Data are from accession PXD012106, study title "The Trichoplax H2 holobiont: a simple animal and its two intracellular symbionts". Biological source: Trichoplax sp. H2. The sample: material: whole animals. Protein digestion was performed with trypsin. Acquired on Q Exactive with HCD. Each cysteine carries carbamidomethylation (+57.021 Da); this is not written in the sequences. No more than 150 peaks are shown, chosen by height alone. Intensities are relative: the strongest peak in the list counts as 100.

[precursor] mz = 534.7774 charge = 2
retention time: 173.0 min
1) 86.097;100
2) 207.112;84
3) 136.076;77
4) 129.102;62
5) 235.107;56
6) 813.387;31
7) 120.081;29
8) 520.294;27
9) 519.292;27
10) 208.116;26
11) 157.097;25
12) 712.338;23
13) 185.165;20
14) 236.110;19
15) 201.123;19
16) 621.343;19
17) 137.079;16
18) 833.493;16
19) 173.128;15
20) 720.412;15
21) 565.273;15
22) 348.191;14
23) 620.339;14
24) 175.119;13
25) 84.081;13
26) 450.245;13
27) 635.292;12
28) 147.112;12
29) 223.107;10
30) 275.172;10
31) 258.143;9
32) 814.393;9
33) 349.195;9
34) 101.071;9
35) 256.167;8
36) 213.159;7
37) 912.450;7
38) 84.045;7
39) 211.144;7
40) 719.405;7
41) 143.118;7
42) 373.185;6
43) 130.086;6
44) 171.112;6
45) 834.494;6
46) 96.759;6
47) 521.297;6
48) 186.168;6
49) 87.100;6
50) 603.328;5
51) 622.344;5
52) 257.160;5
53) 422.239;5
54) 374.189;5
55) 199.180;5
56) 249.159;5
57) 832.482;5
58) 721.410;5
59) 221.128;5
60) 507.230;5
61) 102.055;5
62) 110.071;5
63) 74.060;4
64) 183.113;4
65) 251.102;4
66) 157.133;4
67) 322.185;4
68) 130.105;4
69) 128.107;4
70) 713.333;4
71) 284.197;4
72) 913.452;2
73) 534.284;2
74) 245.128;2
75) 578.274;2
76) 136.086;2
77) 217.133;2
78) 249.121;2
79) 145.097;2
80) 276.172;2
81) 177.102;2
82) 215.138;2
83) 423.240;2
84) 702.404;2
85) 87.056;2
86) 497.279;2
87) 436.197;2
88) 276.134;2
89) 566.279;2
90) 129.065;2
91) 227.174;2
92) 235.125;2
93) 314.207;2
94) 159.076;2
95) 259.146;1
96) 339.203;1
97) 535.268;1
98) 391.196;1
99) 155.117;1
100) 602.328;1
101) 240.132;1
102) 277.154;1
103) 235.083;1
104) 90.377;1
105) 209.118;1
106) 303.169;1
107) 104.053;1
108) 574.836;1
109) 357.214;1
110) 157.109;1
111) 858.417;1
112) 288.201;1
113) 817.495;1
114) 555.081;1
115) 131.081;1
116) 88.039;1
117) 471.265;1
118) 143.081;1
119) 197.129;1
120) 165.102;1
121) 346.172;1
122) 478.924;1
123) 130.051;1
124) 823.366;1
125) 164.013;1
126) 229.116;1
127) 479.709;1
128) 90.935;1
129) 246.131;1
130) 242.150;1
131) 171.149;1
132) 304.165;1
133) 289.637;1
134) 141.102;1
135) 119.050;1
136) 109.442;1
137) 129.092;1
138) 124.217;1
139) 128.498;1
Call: GVVTFDQFR, 99%
PTMs: none
Molecular formula: C49H73N13O14
Precursor mass error: +0.2 ppm
Share of listed intensity explained: 23%
Neutral mass: 1067.540 Da
Order not fixed by the main ion series: G1-V2
Interpreted peaks:
ion	m/z
immonium T	74.060
immonium Q-NH3	84.045
immonium D	88.039
immonium Q	101.071
immonium F	120.081
a2+	129.102
a2+ 13C	130.105
b2+	157.097
y1-H2O+	157.109
y1+	175.119
b3+	256.167
y2+	322.185
b4-H2O+	339.203
b4+	357.214
y3+	450.245
y4+	565.273
y4+ 13C	566.279
y5+	712.338
y6+	813.387
y6+ 13C	814.393
y7+	912.450
y7+ 13C	913.452
Probable second peptide in the scan: AYLVTPFQK, 2+, precursor 533.80. Ions: y1+ 147.112, b2+ 235.107, y2+ 275.172, b3+ 348.191, y3+ 422.239, y4+ 519.292, y5+ 620.339, y6+ 719.405